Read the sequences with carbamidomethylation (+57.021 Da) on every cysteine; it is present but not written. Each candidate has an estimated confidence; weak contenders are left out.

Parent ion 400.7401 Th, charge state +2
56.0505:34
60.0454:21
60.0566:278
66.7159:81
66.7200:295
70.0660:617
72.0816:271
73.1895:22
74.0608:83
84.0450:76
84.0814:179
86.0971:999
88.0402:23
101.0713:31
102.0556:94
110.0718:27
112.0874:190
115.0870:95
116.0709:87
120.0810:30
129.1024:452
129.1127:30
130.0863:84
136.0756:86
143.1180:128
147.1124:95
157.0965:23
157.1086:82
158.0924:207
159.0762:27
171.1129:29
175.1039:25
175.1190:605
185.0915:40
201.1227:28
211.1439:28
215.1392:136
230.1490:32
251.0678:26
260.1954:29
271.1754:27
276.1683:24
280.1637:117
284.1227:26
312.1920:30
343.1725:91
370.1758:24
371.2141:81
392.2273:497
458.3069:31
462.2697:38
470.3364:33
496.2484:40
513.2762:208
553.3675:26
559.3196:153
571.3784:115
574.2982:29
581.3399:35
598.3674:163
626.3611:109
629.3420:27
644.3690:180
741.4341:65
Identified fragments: 84.05: imm E-H2O, 86.10: imm L/I, 102.06: imm E, 112.09: imm R-NH3, 129.11: a1, 157.11: y1-H2O, 158.09: y1-NH3, 175.12: y1, 271.18: y2-NH3, 343.17: b3, 392.23: p-NH3 2+, 458.31: y4, 496.25: b5-NH3, 513.28: b5, 598.37: a6, 626.36: b6, 644.37: y6
Proposed peptides:
* RGELGLR (probable, 85%)
* another sequence or form (unlikely, 15%)
Molecular formula: C33H61N13O10; Matched intensity: 46%; From protein: TonB-dependent receptor (MXAN_7331, Q1CVX9); Residues: 745-751

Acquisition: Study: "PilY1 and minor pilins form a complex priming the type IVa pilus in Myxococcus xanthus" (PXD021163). Taxon: Myxococcus xanthus DK 1622. Sample details: strain: DK1622 derivative. Cleavage enzyme: trypsin. Analysis was carried out on Q Exactive.